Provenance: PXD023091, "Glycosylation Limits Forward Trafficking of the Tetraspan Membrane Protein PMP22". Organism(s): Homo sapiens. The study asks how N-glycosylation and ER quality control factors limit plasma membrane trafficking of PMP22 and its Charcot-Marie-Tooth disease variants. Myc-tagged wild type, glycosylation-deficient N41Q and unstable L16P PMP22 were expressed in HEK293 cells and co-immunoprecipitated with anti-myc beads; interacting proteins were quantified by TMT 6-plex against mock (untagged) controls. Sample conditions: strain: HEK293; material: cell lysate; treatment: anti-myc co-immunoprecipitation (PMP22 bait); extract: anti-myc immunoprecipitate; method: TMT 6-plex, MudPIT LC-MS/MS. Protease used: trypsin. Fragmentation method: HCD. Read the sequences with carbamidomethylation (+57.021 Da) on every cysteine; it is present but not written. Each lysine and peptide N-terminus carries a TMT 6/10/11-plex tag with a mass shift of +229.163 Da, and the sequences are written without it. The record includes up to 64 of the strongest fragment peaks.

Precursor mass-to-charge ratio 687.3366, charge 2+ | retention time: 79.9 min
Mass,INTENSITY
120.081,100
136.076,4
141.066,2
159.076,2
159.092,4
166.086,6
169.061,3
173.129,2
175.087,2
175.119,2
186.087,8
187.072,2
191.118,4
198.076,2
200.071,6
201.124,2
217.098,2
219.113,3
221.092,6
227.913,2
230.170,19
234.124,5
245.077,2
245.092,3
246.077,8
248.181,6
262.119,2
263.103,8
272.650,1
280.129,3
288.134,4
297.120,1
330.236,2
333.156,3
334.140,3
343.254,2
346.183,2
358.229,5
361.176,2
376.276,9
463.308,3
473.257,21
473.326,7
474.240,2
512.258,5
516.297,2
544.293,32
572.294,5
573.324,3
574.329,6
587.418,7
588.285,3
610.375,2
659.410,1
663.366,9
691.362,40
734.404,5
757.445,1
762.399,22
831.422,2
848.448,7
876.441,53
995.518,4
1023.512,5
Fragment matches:
  120.081 imm(F)
  876.441 b6
  691.362 b4
  544.293 b3
  762.399 b5
  473.257 b2
  230.170 tag ion
  663.366 a4
  186.087 int(AN)
  263.103 y2-NH3
  848.448 a6
  166.086 y1
  358.229 b1
  1023.512 b7
  734.404 a5
  995.518 a7
  191.118 int(AF-CO)
  219.113 int(AF)
  280.129 y2
  334.140 y3-NH3
  333.156 y3-H2O
  187.072 int(DA)
  159.076 int(DA-CO)
  262.119 y2-H2O
  516.297 a3
  330.236 a1
Assignment: QDAFANFANF (99%)
Molecular formula: C61[13C]4H89N14[15N]O18
Theoretical neutral mass: 1372.6615 Da
Bonds covered: 9 of 9
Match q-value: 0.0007
Protein's organism: Homo sapiens
Neutral mass: 1372.659 Da
Peptide ends: one end was not made by the enzyme